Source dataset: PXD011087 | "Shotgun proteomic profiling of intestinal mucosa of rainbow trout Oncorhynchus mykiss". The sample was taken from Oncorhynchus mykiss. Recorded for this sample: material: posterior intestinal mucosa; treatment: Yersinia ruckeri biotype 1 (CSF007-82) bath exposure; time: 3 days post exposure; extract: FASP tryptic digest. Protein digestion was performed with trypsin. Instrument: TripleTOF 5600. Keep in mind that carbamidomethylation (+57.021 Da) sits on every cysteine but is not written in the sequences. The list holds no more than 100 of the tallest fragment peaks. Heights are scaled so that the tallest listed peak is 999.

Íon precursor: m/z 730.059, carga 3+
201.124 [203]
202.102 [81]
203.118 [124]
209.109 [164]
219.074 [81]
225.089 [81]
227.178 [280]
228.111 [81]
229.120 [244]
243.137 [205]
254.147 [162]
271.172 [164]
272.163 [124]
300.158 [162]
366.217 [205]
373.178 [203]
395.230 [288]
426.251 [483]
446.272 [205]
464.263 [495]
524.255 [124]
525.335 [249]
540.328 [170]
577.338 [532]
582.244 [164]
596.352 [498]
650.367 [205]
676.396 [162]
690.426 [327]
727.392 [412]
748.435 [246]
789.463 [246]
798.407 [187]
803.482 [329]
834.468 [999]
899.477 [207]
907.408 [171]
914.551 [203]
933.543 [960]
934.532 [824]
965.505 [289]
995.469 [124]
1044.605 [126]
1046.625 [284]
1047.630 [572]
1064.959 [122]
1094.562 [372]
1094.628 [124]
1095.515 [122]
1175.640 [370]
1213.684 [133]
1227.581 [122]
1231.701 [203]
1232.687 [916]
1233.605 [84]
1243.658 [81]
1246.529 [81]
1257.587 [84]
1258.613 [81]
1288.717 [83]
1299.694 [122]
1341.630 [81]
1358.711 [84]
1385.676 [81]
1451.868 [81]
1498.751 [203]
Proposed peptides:
1. GTLAAVHSVEEYQLLLSMVK: 90%
Mods: none; Elemental formula: C98H162N24O30S; Theoretical neutral mass: 2187.1609 Da; Intensity explained: 20%; Bonds covered: 9 of 19; Protein's organism: Oncorhynchus mykiss; Measured neutral mass: 2187.155 Da; Order not shown by the fragments: G1-L3, A4-H7, S8-E10, S17-K20
Fragment annotation: 464.263 (y4), 577.338 (y5), 690.426 (y6), 1094.628 (y9), 272.163 (b3), 650.367 (b7), 965.505 (b10), 1094.562 (b11), 1257.587 (b12), 1385.676 (b13), 1498.751 (b14), 914.551 (y8-NH3), 254.147 (b3-H2O)